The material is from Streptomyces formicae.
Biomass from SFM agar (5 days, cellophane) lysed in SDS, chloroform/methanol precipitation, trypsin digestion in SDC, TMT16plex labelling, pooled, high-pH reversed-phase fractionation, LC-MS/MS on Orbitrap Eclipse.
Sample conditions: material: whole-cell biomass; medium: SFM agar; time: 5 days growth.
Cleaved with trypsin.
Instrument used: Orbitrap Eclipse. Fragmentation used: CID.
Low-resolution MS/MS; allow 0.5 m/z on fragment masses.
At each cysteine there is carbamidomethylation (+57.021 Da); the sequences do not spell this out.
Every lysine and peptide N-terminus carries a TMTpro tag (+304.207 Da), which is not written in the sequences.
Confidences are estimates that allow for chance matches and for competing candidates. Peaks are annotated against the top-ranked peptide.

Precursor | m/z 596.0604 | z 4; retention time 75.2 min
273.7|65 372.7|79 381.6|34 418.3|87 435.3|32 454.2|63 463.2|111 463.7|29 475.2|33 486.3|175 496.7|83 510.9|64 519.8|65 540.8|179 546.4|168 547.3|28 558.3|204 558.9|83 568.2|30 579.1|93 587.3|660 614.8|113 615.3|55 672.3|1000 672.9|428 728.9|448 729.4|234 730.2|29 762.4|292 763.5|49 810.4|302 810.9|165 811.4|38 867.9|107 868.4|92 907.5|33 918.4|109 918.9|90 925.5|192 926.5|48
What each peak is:
* 558.3 = y8(2+)
* 614.8 = y9(2+) +I
* 672.3 = y10(2+) +D
* 728.9 = y11(2+) +I
* 486.3 = y11(3+)
* 810.4 = y12(2+) +Y
* 540.8 = y12(3+)
* 867.9 = y13(2+) +D
* 579.1 = y13(3+)
* 918.4 = y14(2+) +T
* 418.3 = b1 +L
* 546.4 = b2 +Q
* 762.4 = b4 +TD
* 925.5 = b5 +Y
* 907.5 = b5-H2O
* 547.3 = b2 M+1
* 763.5 = b4 M+1
* 926.5 = b5 M+1
Peptide: LQTDYIDIYQFHHIDR
Confidence: confident, 99%
Other candidates: n/a
Modified residues: only the fixed ones
Elemental formula: C103[13C]7H162N26[15N]2O31
Monoisotopic mass: 2380.2136 Da
Matched intensity: 59%
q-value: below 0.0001
Source protein: L-fuco-beta-pyranose dehydrogenase (KY5_3612, A0A291QA16)
Organism: Streptomyces formicae
Observed mass: 2380.212 Da
Order not shown by the fragments: Y9-R16